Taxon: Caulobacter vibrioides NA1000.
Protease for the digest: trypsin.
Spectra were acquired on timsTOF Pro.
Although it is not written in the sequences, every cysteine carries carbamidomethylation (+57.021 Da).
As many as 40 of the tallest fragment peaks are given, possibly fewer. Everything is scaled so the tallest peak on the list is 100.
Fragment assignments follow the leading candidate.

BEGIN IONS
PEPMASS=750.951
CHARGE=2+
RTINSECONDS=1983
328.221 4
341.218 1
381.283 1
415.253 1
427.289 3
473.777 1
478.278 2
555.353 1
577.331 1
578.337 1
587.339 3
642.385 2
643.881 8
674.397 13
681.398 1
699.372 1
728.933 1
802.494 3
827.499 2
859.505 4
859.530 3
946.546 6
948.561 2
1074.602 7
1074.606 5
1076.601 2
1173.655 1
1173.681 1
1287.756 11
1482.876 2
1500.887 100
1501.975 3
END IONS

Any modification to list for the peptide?
Nope.

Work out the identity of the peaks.
y4+ 478.278; y6+ +PV 674.397; y7+ +K 802.494; y8+ +G 859.505; y9+ +S 946.546; y9++ 473.777; y10+ +Q 1074.606; y11+ +V 1173.681; y11++ 587.339; y12++ +L 643.881; b3+ +TLL 328.221; b4+ +V 427.289; b5+ +Q 555.353; b6+ +S 642.385; b8+ +GK 827.499; y11-H2O++ 578.337; b7-H2O+ 681.398; p+ 1500.887; internal LVQ 341.218

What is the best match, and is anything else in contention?
1. TLLVQSGKPVGVFR [0.99]

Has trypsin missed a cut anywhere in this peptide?
No.